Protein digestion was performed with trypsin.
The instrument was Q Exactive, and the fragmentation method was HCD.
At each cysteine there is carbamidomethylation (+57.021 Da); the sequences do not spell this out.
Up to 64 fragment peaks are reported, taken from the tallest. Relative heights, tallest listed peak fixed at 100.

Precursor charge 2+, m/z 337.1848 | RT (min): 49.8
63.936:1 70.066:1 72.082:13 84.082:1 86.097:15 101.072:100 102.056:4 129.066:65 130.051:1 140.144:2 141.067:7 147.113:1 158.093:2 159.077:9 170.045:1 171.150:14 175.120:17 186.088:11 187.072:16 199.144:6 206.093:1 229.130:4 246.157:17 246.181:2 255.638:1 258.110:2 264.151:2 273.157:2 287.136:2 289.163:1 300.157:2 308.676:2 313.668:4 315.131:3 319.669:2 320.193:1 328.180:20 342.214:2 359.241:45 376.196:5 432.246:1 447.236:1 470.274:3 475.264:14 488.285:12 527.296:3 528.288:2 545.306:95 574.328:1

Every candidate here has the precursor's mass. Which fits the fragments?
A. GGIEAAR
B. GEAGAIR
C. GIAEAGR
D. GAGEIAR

Chosen: D (GAGEIAR). Count the b and y ions that match: 3 for A, 6 for B, 2 for C and 10 for D.

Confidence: firm
Peak labels:
ion	m/z
y1 +R	175.120
y2 +A	246.157
y3 +I	359.241
y4 +E	488.285
y5 +G	545.306
y5++	273.157
y6++ +A	308.676
b2 +GA	129.066
b3 +G	186.088
b4 +E	315.131
y2-NH3	229.130
y3-NH3	342.214
y4-H2O	470.274
y5-H2O	527.296
y5-H2O++	264.151
a2	101.072
a3	158.093
a4	287.136
precursor-H2O++	328.180
GE-CO internal	159.077
GE internal	187.072
AGE internal	258.110
GEI internal	300.157
imm. L/I	86.097
imm. E	102.056